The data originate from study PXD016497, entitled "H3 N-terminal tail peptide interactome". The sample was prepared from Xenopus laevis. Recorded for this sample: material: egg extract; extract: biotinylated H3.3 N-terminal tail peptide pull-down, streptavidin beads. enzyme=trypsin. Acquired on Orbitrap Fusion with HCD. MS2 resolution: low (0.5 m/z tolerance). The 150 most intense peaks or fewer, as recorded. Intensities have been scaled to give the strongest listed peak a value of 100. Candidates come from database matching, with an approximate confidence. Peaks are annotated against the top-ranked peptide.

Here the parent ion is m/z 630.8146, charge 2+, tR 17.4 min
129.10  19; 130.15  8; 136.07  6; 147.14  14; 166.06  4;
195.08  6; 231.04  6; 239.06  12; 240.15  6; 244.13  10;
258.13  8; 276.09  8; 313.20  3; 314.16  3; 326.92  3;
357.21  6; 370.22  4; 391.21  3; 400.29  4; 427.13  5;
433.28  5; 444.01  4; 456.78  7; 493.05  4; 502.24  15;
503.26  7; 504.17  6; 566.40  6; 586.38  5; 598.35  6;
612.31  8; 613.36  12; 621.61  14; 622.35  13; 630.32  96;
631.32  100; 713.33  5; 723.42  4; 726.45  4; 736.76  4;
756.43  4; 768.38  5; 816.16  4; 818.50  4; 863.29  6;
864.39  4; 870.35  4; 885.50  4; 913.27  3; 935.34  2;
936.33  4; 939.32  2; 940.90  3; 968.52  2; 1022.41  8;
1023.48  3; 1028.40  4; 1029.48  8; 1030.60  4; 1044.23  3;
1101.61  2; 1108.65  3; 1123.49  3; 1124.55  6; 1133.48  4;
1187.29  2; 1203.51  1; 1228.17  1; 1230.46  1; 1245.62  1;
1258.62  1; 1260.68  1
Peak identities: y1-H2O (129.10) | y1 (147.14) | b2 (239.06) | y2-H2O (258.13) | y2 (276.09) | y3 (391.21) | b5 (586.38) | precursor-H2O^2+ (621.61) | b8 (870.35) | y8 (935.34) | y9 (1022.41) | y9 isotope (1023.48) | y10 (1123.49)
Candidates, best first: {"HTSFIGNLDEK": 0.99}
Monoisotopic mass: 1259.6146 Da | Precursor mass error: +0.0 ppm | Cleavages seen: 7 of 10 | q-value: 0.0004 | Precursor neutral mass: 1259.615 Da | Order not shown by the fragments: F4-I5, G6-L8